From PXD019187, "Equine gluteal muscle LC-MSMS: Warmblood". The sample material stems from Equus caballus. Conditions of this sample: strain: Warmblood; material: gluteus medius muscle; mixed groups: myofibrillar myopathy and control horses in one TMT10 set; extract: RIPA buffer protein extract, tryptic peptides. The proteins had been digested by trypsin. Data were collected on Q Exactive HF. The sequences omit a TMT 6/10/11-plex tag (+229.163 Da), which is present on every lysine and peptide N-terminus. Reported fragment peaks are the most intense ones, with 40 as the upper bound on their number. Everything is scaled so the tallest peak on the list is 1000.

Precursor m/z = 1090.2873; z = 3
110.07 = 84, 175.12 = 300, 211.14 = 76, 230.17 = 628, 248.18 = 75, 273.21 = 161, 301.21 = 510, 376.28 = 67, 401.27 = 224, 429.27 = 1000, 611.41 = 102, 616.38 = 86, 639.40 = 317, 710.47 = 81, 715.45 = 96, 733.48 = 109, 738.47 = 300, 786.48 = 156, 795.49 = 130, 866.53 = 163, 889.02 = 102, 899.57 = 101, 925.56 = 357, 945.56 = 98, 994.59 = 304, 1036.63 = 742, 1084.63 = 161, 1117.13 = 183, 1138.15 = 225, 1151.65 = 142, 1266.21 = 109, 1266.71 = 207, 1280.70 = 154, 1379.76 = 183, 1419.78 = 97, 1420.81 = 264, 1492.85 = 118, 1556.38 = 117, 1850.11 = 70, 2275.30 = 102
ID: AQPLVGAQPNVDKLVEDHLAVQSLIR
Estimated confidence: 99%
Modified residues: only the fixed ones; Elemental formula: C140[13C]8H248N38[15N]2O42; Theoretical neutral mass: 3267.8709 Da; Backbone bonds with an ion: 18 of 25; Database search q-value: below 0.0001; Taxon: Equus caballus; Precursor neutral mass: 3267.840 Da
Labelled peaks: 110.07 -> immonium H; 175.12 -> y1; 211.14 -> internal PL; 230.17 -> intact tag; 273.21 -> a1; 301.21 -> b1; 401.27 -> a2; 429.27 -> b2; 611.41 -> a4; 616.38 -> y5; 639.40 -> b4; 710.47 -> a5; 715.45 -> y6; 738.47 -> b5; 786.48 -> y7; 795.49 -> b6; 866.53 -> b7; 889.02 -> b13++; 899.57 -> y8; 925.56 -> y14++; 945.56 -> b14++; 994.59 -> b8; 1036.63 -> y9; 1084.63 -> precursor-NH3+++; 1117.13 -> b17++; 1138.15 -> y18++; 1151.65 -> y10; 1266.21 -> y21++; 1266.71 -> y21++ iso1; 1280.70 -> y11; 1379.76 -> y12; 1419.78 -> b12; 1420.81 -> y24++; 1492.85 -> y13; 1850.11 -> y14; 2275.30 -> y18